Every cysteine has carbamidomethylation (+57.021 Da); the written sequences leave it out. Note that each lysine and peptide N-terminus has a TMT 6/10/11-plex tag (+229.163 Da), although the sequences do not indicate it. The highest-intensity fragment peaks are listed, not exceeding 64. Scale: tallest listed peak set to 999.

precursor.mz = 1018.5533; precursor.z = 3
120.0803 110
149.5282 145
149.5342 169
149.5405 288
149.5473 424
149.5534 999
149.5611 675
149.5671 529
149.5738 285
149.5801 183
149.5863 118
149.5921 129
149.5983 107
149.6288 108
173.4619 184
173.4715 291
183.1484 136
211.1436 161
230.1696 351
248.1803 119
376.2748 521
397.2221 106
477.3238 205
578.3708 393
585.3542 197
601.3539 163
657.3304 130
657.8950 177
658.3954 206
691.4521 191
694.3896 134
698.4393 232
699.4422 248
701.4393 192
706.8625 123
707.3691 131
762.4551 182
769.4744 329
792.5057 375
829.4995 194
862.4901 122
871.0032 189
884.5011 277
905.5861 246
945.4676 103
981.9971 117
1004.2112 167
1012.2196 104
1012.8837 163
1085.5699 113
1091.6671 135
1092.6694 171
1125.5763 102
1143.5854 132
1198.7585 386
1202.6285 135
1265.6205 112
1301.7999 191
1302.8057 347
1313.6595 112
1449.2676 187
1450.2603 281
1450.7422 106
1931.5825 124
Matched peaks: 376.2748 [y_1 +K], 477.3238 [y_2 +T], 578.3708 [y_3 +T], 691.4521 [y_4 +L], 792.5057 [y_5 +T], 905.5861 [y_6 +L], 1091.6671 [y_7 +W], 1301.7999 [y_9 +PI], 862.4901 [y_13 2+], 1085.5699 [y_17 2+], 585.3542 [b_3 +QNL], 698.4393 [b_4 +L], 769.4744 [b_5 +A], 884.5011 [b_6 +D], 1012.8837 [p-NH3 3+], 397.2221 [PIW internal], 230.1696 [tag ion], 1092.6694 [y_7 isotope]
What it could be:
1) QNLLADEESTVAETPIWLTLTTK and a sodium ion in place of a proton (+21.982 Da), position not fixed by the fragments, strong
Protein's organism: Chaetomium thermophilum

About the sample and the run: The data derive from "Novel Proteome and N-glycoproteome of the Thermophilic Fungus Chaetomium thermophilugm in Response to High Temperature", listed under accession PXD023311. The biological source of the sample is Thermochaetoides thermophila. Recorded for this sample: strain: CGMCC 3.17990; material: mycelium; medium: CCM medium; time: 3 days growth; temperature: 30, 50 and 55 °C mixed in one TMT set; fraction: 2. Peptides were produced with trypsin as the protease. The instrument in this experiment was Q Exactive Plus; ions were fragmented by HCD.